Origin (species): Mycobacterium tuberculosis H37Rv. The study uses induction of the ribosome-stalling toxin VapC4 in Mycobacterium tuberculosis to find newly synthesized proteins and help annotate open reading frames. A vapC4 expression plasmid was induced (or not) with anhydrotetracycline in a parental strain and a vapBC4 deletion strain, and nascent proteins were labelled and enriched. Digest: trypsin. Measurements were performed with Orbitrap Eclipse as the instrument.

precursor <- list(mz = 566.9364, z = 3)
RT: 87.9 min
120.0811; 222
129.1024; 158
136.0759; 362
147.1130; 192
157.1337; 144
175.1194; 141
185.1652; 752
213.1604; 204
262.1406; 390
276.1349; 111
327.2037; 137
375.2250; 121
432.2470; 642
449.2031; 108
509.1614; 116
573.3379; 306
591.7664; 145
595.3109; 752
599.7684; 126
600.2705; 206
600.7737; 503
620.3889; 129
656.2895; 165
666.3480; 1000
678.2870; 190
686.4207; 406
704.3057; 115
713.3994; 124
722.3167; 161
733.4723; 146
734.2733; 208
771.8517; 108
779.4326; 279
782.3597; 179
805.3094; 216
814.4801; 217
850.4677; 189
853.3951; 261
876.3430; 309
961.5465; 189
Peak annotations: 147.1130 -> y1; 262.1406 -> y2; 375.2250 -> y3; 432.2470 -> y4; 595.3109 -> y5; 666.3480 -> y6; 779.4326 -> y7; 850.4677 -> y8; 213.1604 -> b2; 327.2037 -> b3; 509.1614 -> b4; 129.1024 -> y1-H2O; 678.2870 -> y13-NH3²⁺; 185.1652 -> a2; 449.2031 -> int(YGLD); 136.0759 -> imm. Y
Leading candidate: IVNEPTAAALAYGLDK with an iron(III) ion in place of three protons (+52.911 Da) (unlocalised) (90%)
Precursor neutral mass: 1697.787 Da